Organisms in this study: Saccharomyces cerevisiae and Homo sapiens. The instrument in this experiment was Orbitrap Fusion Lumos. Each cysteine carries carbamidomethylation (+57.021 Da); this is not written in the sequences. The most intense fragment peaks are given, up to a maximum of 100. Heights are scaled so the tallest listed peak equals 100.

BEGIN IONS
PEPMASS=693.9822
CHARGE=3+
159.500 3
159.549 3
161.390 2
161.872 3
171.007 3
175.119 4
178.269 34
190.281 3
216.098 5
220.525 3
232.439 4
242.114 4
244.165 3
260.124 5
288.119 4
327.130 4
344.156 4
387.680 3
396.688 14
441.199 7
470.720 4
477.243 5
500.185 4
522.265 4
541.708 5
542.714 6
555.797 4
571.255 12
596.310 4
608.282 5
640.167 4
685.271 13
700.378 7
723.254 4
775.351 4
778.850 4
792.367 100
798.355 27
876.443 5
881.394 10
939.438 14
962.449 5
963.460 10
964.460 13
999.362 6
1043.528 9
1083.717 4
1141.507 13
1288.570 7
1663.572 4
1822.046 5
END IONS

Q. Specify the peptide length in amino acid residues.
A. A total of 17 residues.

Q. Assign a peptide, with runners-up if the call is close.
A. RFS(+79.97)DVITNQFPSMTNSR
Est. probability: 99%

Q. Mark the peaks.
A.
m/z 175.119: y1
m/z 216.098: TN internal
m/z 344.156: TNQ internal
m/z 387.680: y7-H2O++
m/z 396.688: y7++
m/z 441.199: b7-H2O++
m/z 477.243: y4
m/z 522.265: b9-H3PO4++
m/z 571.255: b9++
m/z 608.282: y5
m/z 685.271: b5
m/z 700.378: b6-H3PO4
m/z 792.367: y7
m/z 798.355: b6
m/z 881.394: b7-H2O
m/z 939.438: y8
m/z 1043.528: b9-H3PO4
m/z 1141.507: b9
m/z 1288.570: b10

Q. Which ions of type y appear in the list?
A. y1, y4, y5, y7 and y8.

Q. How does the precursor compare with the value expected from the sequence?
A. Against the calculated m/z of 693.9821, the error is +0.1 ppm.

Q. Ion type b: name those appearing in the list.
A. b5, b6, b9 and b10.

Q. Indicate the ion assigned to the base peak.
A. The signal at m/z 792.367 is annotated y7: the last 7 residues (PSMTNSR), charge 1+.